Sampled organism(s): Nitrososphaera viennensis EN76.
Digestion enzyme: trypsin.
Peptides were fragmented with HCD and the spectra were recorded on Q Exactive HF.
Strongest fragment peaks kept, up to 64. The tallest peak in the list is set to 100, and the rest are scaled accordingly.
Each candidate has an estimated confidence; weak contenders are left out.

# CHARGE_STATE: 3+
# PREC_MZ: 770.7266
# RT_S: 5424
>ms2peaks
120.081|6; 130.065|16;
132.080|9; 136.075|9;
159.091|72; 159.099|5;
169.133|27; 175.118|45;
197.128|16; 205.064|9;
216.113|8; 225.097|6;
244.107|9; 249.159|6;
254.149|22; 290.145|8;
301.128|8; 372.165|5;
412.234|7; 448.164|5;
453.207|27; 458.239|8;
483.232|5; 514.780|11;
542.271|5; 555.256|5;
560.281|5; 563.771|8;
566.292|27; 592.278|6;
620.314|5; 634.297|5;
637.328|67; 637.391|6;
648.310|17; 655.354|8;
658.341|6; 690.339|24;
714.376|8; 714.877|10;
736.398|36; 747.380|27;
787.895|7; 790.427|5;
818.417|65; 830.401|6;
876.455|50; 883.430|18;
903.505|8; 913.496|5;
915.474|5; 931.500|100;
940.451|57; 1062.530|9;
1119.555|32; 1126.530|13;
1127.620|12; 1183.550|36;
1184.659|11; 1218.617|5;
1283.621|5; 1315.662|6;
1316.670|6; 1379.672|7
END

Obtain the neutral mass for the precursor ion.
2309.158 Da = 3 × (m/z − 1.00728).

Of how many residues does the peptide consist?
Number of residues: 20.

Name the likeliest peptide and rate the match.
LYSHFVALPVGWGM[+15.9949]VAIYDR
Assignment confidence: 0.99

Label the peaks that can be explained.
immonium F (120.081) | immonium Y (136.075) | immonium W (159.091) | internal PV-CO (169.133) | y1 (175.118) | internal PV (197.128) | internal GM[+15.9949] (205.064) | internal GW-CO (216.113) | internal SH (225.097) | internal GW (244.107) | a2 (249.159) | internal PVG (254.149) | y2 (290.145) | internal GWG (301.128) | internal SHF (372.165) | internal GWGM[+15.9949] (448.164) | y3 (453.207) | b4-H2O (483.232) | b9++ (514.780) | y9-NH3++ (555.256) | y10-CH4SO++ (560.281) | y9++ (563.771) | y4 (566.292) | y10++ (592.278) | a5 (620.314) | y5 (637.328) | b5 (648.310) | y12-CH4SO++ (658.341) | y12++ (690.339) | b13++ (714.376) | b13++ isotope (714.877) | y6 (736.398) | b6 (747.380) | b14++ (787.895) | a7 (790.427) | b7 (818.417) | y8-CH4SO (876.455) | y7 (883.430) | a8 (903.505) | b8-H2O (913.496) | b8 (931.500) | y8 (940.451) | y9-CH4SO (1062.530) | y10-CH4SO (1119.555) | y9 (1126.530) | b10 (1127.620) | y10 (1183.550) | y11-CH4SO (1218.617) | y12 (1379.672)